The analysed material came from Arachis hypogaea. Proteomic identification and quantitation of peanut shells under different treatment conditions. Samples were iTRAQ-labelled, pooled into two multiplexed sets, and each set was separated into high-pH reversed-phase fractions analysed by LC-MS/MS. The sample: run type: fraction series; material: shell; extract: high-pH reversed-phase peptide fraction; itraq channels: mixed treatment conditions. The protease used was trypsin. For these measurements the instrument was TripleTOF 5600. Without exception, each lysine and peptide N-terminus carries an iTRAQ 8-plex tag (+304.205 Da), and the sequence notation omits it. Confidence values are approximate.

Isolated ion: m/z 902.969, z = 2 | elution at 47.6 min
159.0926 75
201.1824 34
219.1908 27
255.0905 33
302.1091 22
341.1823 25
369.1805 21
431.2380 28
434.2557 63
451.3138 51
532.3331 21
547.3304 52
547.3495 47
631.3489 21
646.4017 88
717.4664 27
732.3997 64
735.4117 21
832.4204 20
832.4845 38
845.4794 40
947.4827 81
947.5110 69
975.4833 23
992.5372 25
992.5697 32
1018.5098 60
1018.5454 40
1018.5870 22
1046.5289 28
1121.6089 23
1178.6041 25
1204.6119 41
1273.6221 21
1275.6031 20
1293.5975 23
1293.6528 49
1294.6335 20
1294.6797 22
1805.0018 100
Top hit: NLVQAWNQMLQR [90%]
Mods: only the fixed ones | Formula: C72[13C]7H129N24[15N]O21S | Share of listed intensity explained: 11% | Order taken from the database: N1-L2, V3-Q4, W6-R12
Labelled peaks: 975.4833 = y7, 1046.5289 = y8, 1273.6221 = y10, 532.3331 = b2, 159.0926 = Imm-W